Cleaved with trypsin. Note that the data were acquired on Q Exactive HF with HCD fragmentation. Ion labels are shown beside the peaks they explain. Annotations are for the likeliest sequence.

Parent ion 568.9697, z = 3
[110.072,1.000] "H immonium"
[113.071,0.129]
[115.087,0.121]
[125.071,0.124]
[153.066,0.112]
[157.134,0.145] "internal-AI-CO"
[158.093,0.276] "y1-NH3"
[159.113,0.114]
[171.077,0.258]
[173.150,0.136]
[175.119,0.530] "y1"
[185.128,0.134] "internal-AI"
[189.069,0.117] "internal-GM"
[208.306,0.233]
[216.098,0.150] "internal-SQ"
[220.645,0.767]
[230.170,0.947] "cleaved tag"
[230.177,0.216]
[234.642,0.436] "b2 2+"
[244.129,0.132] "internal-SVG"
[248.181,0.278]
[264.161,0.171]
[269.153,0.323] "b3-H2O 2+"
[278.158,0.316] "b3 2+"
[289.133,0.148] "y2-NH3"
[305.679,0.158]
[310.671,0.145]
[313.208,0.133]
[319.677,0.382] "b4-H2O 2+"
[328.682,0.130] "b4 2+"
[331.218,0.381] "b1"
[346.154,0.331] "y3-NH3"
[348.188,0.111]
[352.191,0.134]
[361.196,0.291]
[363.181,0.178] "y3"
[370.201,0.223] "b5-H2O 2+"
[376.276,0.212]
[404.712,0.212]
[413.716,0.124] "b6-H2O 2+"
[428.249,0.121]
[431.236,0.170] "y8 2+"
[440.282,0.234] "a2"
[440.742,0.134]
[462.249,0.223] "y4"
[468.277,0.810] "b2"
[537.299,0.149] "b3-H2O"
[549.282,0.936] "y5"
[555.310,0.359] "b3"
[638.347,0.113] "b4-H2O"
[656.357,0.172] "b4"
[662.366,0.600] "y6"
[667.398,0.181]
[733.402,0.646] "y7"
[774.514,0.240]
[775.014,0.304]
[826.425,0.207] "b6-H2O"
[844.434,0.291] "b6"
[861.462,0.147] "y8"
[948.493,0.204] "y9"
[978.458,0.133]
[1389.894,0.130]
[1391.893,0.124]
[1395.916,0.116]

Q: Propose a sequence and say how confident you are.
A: [TMT6plex]-THSTTSQAISVGMR
Confidence in the match: secure

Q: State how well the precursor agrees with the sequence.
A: The theoretical m/z is 568.9682, which gives an error of +2.6 ppm.

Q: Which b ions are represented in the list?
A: b1, b2, b3, b4 and b6.

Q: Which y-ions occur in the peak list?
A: y1, y3, y4, y5, y6, y7, y8 and y9.